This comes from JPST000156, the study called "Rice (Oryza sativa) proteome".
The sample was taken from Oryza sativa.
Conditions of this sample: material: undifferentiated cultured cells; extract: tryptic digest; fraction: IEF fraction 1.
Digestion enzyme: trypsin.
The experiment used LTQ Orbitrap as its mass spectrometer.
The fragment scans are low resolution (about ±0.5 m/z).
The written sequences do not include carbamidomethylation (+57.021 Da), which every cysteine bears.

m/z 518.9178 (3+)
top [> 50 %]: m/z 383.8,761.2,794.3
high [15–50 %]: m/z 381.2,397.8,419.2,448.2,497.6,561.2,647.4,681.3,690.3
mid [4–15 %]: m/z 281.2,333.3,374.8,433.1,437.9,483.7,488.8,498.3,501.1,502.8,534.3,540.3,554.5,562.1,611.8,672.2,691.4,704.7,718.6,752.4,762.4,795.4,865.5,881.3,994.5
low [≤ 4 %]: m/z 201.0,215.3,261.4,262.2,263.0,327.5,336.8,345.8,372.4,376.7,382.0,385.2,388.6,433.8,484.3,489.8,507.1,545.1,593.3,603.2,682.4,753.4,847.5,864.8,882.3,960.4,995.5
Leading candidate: FDRDFIAELDADK, very high, 99%
PTMs: none | Elemental formula: C69H103N17O24 | Calculated monoisotopic mass: 1553.7362 Da | Mass error: -3.0 ppm | Bonds covered: 10 of 12 | From protein: SKP1-like protein (OJ1339_F05.112, A3BMD3) | Order not shown by the fragments: F1-D2, D12-K13
Fragment ions: 262.2 (y2), 263.0 (b2), 281.2 (y5^2), 333.3 (y3), 345.8 (y6^2), 381.2 (y7^2), 397.8 (b6^2), 419.2 (b3), 433.1 (b7^2), 437.9 (y8^2), 448.2 (y4), 488.8 (b8-H2O^2), 497.6 (b8^2), 534.3 (b4), 554.5 (b9^2), 561.2 (y5), 562.1 (y5 isotope), 611.8 (b10^2), 681.3 (b5), 682.4 (b5 isotope), 690.3 (y6), 691.4 (y6 isotope), 704.7 (b12^2 or y12^2), 761.2 (y7), 762.4 (y7 isotope), 794.3 (b6), 795.4 (b6 isotope), 865.5 (b7), 994.5 (b8), 995.5 (b8 isotope)